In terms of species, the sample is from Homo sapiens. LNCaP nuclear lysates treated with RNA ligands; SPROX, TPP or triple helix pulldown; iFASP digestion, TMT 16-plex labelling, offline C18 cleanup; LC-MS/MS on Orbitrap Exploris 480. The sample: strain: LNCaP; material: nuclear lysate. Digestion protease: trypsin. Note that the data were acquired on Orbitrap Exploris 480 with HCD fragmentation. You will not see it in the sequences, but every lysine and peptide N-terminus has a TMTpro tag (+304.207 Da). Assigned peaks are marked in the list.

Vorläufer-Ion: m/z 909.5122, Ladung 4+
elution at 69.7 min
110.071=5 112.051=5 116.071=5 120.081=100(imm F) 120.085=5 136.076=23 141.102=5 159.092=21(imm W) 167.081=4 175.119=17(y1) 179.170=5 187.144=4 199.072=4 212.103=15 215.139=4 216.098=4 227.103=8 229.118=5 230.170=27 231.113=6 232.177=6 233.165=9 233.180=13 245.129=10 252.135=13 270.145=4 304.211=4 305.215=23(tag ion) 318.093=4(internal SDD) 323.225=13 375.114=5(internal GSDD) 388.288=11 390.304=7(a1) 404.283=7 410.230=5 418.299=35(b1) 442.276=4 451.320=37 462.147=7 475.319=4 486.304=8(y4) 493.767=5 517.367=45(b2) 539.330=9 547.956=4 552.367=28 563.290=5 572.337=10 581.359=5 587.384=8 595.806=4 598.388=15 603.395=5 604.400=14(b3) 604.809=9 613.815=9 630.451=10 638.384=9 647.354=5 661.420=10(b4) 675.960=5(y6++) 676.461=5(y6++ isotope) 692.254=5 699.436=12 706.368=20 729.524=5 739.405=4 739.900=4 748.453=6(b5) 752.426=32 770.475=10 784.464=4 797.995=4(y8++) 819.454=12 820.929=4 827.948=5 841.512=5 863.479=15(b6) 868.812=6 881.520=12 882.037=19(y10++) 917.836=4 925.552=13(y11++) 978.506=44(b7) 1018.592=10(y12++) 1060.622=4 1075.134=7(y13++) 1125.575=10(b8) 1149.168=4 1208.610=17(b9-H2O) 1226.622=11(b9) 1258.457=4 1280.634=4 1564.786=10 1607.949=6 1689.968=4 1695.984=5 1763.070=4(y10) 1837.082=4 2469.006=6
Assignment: LVSGSDDFTLFLWSPAEDKKPLTR
How sure: 99%
Mods: only the fixed ones | Chemical formula: C149[13C]21H267N33[15N]6O47 | Calculated mass: 3634.0228 Da | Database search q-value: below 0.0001 | From protein: Notchless protein homolog 1 (NLE1, Q9NVX2) | Order not shown by the fragments: L10-F11, P15-A16, E17-D18, P21-T23